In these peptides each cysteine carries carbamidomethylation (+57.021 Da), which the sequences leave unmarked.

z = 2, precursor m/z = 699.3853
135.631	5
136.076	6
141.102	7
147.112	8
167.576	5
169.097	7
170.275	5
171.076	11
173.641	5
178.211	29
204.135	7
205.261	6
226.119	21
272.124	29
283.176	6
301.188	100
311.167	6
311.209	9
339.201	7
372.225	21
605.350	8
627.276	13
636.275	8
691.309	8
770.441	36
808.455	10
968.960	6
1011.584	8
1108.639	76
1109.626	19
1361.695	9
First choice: STTPAGLN[Deamidated]AVLAPGK (high)
Mods: deamidation on N8
Precursor mass error: -0.1 ppm
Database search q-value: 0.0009
Source protein: Transcription initiation factor TFIID subunit 4 isoform X1 (LOC113504292, A0A7E5WNR5)
Organism: Trichoplusia ni
Residues whose order the peaks leave open: S1-T2, A5-L7, N8-L11
Peak labels:
  147.112 y(1)
  204.135 y(2)
  301.188 y(3)
  372.225 y(4)
  770.441 y(8)
  1011.584 y(11)
  1108.639 y(12)
  605.350 y(13)++
  283.176 y(3)-H2O
  171.076 b(2)-H2O
  272.124 b(3)-H2O
  141.102 internal PA-CO
  169.097 internal PA
  226.119 internal PAG
  339.201 internal PAGL

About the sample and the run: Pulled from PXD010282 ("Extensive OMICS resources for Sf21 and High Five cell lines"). Species in the dataset: Spodoptera frugiperda and Trichoplusia ni. Sample conditions: strain: High Five; material: cells; extract: tryptic peptides, high pH reversed-phase prefractionated; method: MaxQuant Andromeda peak list, HCD FTMS. Enzyme: trypsin. The software merged each recognised isotope cluster into one peak at charge 1.